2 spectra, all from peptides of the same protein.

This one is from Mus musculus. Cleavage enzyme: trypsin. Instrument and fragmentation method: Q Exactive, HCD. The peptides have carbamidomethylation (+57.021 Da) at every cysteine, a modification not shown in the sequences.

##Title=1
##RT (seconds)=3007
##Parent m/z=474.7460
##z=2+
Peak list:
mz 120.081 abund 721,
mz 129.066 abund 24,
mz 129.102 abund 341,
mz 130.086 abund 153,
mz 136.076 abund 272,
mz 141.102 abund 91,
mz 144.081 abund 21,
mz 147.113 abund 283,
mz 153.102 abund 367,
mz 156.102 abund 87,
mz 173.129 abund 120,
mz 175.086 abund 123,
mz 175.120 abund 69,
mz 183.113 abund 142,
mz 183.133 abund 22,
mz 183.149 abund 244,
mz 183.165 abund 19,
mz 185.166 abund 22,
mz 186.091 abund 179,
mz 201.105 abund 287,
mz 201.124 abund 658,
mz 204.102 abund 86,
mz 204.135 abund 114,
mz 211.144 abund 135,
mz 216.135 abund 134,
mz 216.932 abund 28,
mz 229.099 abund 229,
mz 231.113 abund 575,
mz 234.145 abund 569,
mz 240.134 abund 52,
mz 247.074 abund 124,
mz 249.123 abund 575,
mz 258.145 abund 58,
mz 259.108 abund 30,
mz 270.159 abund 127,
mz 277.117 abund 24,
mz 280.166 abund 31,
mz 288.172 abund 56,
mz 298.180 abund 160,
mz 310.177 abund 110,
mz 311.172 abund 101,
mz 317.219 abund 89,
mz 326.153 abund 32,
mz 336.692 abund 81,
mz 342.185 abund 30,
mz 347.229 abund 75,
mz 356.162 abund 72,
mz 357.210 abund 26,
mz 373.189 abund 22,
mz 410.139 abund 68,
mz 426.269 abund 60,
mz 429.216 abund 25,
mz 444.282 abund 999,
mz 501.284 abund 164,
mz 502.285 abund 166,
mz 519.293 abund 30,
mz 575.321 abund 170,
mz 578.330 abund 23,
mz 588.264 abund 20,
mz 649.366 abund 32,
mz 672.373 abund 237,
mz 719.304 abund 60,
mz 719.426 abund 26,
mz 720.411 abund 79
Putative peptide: EFPMPISK, 99%
Assignments:
120.08,F immonium
129.10,y1-H2O
130.09,y1-NH3
147.11,y1
173.13,IS-CO internal
183.11,IS-H2O internal
183.15,PI-CO internal
201.11,PM-CO internal
201.12,IS internal
211.14,PI internal
216.14,y2-H2O
229.10,PM internal
234.15,y2
249.12,a2
259.11,b2-H2O
277.12,b2
326.15,PMP internal
336.69,y6++
342.19,MPI internal
347.23,y3
356.16,b3-H2O
426.27,y4-H2O
429.22,MPIS internal
444.28,y4
575.32,y5
672.37,y6

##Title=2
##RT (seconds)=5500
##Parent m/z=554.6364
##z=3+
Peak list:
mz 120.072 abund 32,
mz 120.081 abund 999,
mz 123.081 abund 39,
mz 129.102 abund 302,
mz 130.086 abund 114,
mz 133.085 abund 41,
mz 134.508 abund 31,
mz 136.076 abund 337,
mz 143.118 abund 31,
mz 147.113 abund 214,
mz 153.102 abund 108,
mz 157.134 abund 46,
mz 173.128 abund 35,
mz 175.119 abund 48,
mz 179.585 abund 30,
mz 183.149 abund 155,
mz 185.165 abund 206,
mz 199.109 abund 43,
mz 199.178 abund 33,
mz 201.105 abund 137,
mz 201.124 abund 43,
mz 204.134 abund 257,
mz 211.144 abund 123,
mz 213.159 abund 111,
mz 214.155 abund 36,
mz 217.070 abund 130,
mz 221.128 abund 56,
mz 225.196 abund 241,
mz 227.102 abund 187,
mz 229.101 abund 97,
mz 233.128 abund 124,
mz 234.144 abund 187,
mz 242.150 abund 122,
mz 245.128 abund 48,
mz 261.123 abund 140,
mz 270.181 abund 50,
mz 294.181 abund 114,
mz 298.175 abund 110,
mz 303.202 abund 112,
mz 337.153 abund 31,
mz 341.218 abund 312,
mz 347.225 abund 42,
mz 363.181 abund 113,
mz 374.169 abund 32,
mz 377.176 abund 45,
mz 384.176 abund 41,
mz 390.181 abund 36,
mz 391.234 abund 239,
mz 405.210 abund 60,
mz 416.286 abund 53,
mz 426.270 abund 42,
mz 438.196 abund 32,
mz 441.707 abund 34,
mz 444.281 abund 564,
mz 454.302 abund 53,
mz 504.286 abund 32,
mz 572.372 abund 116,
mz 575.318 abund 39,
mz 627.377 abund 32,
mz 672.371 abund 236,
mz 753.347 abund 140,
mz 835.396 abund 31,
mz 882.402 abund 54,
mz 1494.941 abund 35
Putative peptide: VIQLYPEFPMPISK, 99%
Assignments:
120.08,F immonium
129.10,y1-H2O
130.09,y1-NH3
136.08,Y immonium
147.11,y1
173.13,IS-CO internal
183.15,PI-CO internal
185.17,a2
199.11,PE-CO internal
201.11,PM-CO internal
201.12,IS internal
211.14,PI internal
213.16,b2
214.16,IQ-CO internal
227.10,PE internal
229.10,PM internal
233.13,YP-CO internal
234.14,y2
242.15,IQ internal
245.13,FP internal
261.12,YP internal
298.18,PIS internal
341.22,b3
347.23,y3
374.17,PEF internal
405.21,QLY internal
426.27,y4-H2O
444.28,y4
454.30,b4
575.32,y5
672.37,y6

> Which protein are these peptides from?
Amine oxidase (Aoc1l3, Q6WIZ7).

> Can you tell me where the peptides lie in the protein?
VIQLYPEFPMPISK (302-315), EFPMPISK (308-315).

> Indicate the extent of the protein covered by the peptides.
Covered: 14 of 820 residues = 2%.